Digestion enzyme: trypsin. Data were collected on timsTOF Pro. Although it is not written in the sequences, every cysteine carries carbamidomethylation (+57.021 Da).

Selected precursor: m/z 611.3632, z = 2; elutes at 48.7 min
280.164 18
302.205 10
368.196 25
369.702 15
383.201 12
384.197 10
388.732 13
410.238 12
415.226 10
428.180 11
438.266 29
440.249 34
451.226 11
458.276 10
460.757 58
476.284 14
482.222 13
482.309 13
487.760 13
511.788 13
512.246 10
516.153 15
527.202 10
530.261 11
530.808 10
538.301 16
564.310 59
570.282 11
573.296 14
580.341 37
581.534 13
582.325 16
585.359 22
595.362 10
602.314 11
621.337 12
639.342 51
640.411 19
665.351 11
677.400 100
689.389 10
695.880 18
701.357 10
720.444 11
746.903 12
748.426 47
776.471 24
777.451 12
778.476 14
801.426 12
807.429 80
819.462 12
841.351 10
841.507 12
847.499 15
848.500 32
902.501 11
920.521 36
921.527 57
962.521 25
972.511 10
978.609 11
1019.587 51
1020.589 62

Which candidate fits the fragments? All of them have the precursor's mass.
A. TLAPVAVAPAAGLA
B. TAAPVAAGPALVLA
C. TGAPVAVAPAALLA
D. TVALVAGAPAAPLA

Choice B (TAAPVAAGPALVLA). A count of matched b and y ions gives 1 for A, 9 for B, 1 for C and 1 for D.

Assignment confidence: near certain
Peak identities: [(302.205, "y3"), (440.249, "b5"), (564.310, "b7-H2O"), (582.325, "b7"), (621.337, "b8-H2O"), (639.342, "b8"), (640.411, "y7"), (807.429, "b10"), (902.501, "b11-H2O"), (920.521, "b11"), (978.609, "y11"), (1019.587, "b12"), (1020.589, "b12 13C")]